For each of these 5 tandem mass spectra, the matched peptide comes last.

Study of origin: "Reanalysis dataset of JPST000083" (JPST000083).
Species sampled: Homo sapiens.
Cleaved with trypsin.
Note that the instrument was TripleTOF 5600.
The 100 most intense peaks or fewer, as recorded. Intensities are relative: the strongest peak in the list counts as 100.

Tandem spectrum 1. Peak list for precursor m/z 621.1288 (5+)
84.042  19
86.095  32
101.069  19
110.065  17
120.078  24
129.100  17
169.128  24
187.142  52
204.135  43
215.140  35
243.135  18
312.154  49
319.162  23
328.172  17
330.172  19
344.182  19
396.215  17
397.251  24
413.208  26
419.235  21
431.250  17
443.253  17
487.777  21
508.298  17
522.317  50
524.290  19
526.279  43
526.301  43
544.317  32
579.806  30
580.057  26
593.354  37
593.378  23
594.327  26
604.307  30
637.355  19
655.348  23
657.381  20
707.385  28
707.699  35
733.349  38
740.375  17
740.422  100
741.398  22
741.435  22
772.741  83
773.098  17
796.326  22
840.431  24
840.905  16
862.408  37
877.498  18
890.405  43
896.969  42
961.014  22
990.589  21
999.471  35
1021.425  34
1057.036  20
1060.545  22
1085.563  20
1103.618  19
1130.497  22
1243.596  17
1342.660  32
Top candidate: TIESILEPVAQQISHLVIMHEEGEVDGK
Reliability: 0.90
Other contenders: n/a
Chemical formula: C135H221N35O46S
Peaks accounted for:
86.095: L/I immonium
187.142: a2
204.135: y2
215.140: b2
319.162: y3
344.182: b3
413.208: b4-H2O
443.253: int IESI
526.279: b5-H2O
604.307: y6
657.381: b6
733.349: y7
740.375: y20^3
772.741: y21^3
896.969: y16^2
1060.545: y19^2
1130.497: y10
1342.660: b24^2

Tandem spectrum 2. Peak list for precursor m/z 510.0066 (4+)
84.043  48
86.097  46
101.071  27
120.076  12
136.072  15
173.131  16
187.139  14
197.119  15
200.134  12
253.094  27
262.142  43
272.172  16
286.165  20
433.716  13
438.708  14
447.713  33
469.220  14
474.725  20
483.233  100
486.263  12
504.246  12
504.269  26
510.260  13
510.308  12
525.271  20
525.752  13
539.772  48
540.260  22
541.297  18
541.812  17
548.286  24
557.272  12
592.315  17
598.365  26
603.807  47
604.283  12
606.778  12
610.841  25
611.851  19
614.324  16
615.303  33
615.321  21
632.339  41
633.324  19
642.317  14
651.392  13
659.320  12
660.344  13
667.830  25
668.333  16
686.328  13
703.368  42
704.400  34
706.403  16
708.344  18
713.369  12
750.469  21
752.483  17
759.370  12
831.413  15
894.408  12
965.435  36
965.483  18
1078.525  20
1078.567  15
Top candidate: DHENRLEALQQAQEIDK
Reliability: 0.99
Other contenders: n/a
Chemical formula: C84H137N27O32
Peaks accounted for:
86.097: L/I immonium
101.071: Q immonium
253.094: b2
262.142: y2
438.708: b7-H2O^2
447.713: b7^2
483.233: b8^2
486.263: y4-H2O
504.269: y4
539.772: b9^2
603.807: b10^2
614.324: y5-H2O
615.303: y5-NH3
632.339: y5
659.320: b11-NH3^2
667.830: b11^2
668.333: b11^2 isotope
686.328: y6-NH3
703.368: y6
831.413: y7
894.408: b7
965.435: b8
1078.525: b9

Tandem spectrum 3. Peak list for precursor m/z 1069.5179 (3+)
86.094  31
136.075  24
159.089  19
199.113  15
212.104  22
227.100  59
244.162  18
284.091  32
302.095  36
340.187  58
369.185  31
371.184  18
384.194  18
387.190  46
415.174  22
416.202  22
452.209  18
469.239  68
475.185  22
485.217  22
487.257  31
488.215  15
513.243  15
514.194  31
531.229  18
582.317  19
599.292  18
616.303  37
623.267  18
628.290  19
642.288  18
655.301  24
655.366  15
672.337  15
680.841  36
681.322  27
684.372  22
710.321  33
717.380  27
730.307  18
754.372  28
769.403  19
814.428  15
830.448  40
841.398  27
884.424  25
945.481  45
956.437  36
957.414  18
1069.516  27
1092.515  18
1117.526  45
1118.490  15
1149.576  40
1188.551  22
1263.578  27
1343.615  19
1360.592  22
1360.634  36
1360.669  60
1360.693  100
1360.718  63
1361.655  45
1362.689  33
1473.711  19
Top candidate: EGDIPEIEWWDSYIIPNGFDLTEENPK
Reliability: 0.90
Other contenders: n/a
Chemical formula: C147H208N32O49
Peaks accounted for:
86.094: L/I immonium
136.075: Y immonium
159.089: W immonium
244.162: y2
284.091: b3-H2O
302.095: b3
340.187: int IPE
415.174: b4
469.239: y4-H2O
487.257: y4
616.303: y5
623.267: b6-H2O
655.301: int PEIEW
754.372: b7
1092.515: y9
1263.578: y11
1343.615: y12-NH3
1360.634: y12
1473.711: y13

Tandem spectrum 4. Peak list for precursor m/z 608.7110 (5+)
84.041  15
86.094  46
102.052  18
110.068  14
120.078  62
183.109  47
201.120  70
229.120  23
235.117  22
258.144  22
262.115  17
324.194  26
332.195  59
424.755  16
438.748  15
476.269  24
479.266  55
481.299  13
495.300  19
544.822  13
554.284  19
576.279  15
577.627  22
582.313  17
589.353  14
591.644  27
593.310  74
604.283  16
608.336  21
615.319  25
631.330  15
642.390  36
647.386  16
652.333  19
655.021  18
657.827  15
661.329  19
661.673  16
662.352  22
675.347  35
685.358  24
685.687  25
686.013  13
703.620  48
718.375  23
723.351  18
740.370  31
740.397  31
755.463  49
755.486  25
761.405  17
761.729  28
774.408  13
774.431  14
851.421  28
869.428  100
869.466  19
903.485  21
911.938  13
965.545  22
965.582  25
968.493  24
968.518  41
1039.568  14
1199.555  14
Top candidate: EVLAGRPLFPHVLC(cam)HNC(cam)AVEFNFGQK
Reliability: 0.90
Other contenders: n/a
Chemical formula: C137H207N39O36S2
Peaks accounted for:
120.078: F immonium
201.120: a2
229.120: b2
258.144: y2-NH3
324.194: b3-H2O
332.195: y3
479.266: y4
576.279: y5-NH3
593.310: y5
723.351: y6-NH3
740.370: y6
851.421: y7-H2O
869.428: y7
911.938: y15^2
965.582: b9-H2O
968.493: y8
1199.555: y10

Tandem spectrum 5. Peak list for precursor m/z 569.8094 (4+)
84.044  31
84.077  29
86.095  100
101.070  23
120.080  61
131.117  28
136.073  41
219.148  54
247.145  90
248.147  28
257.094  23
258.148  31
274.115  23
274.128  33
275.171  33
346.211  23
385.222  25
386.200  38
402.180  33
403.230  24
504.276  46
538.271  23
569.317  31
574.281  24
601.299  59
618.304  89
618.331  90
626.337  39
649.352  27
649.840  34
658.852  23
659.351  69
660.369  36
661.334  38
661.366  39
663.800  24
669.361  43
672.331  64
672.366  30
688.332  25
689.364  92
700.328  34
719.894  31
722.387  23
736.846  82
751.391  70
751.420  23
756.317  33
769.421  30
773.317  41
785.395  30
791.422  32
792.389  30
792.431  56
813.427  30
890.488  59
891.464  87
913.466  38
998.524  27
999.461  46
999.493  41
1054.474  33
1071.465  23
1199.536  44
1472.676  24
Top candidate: ANLQQAIVTPLKPVDNTYYK
Reliability: 0.90
Other contenders: n/a
Chemical formula: C104H166N26O31
Peaks accounted for:
84.044: Q-NH3 immonium
86.095: L/I immonium
101.070: Q immonium
136.073: Y immonium
402.180: y6^2
538.271: b5-NH3
574.281: y4
626.337: b6
660.369: y11-H2O^2
669.361: y11^2
688.332: y5
719.894: y12^2
722.387: b7-NH3
769.421: y13^2
999.493: y8